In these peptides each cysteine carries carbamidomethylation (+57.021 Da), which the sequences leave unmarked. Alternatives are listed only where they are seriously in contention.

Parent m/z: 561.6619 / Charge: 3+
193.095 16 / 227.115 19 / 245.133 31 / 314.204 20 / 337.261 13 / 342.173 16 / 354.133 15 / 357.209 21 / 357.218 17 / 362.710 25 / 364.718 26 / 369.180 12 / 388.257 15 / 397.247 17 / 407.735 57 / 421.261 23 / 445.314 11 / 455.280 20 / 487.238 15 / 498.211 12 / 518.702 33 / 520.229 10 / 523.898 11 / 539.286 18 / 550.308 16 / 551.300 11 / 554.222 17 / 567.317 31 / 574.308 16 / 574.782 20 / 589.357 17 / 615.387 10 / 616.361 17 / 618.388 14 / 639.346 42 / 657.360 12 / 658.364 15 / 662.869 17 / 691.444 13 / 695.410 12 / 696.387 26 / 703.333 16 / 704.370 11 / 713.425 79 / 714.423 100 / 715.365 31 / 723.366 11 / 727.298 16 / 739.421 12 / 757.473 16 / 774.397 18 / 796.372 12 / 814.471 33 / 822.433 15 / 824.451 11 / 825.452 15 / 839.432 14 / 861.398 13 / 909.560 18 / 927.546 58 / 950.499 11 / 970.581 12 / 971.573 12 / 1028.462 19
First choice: LKNAETVLTPEVLQK 0.90
Mods: none; Calculated monoisotopic mass: 1681.9614 Da; Mass error: +1.4 ppm; Explained intensity: 33%; Bonds covered: 6 of 14; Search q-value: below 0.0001; Source protein: Peptidoglycan peptidase (Fjoh_3515, A5FE39); Residues: 116-130
Annotated peaks:
193.095 16 ? / 227.115 19 ? / 245.133 31 ? / 314.204 20 ? / 337.261 13 ? / 342.173 16 ? / 354.133 15 ? / 357.209 21 y6(2+) / 357.218 17 ? / 362.710 25 ? / 364.718 26 ? / 369.180 12 ? / 388.257 15 y3 / 397.247 17 ? / 407.735 57 y7(2+) / 421.261 23 ? / 445.314 11 ? / 455.280 20 y8-18(2+) / 487.238 15 ? / 498.211 12 ? / 518.702 33 ? / 520.229 10 ? / 523.898 11 ? / 539.286 18 b5-17 / 550.308 16 ? / 551.300 11 ? / 554.222 17 ? / 567.317 31 int PEVLQ / 574.308 16 ? / 574.782 20 ? / 589.357 17 ? / 615.387 10 ? / 616.361 17 y5 / 618.388 14 ? / 639.346 42 b6-18 / 657.360 12 b6 / 658.364 15 ? / 662.869 17 ? / 691.444 13 ? / 695.410 12 y6-18 / 696.387 26 y6-17 / 703.333 16 ? / 704.370 11 ? / 713.425 79 y6 / 714.423 100 ? / 715.365 31 ? / 723.366 11 ? / 727.298 16 ? / 739.421 12 ? / 757.473 16 ? / 774.397 18 ? / 796.372 12 ? / 814.471 33 y7 / 822.433 15 ? / 824.451 11 ? / 825.452 15 ? / 839.432 14 ? / 861.398 13 ? / 909.560 18 ? / 927.546 58 y8 / 950.499 11 ? / 970.581 12 ? / 971.573 12 ? / 1028.462 19 ?

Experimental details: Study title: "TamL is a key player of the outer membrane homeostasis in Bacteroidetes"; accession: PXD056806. Sampled organism(s): Flavobacterium johnsoniae. Sample details: medium: CYE medium. enzyme=trypsin. Instrument | timsTOF Pro.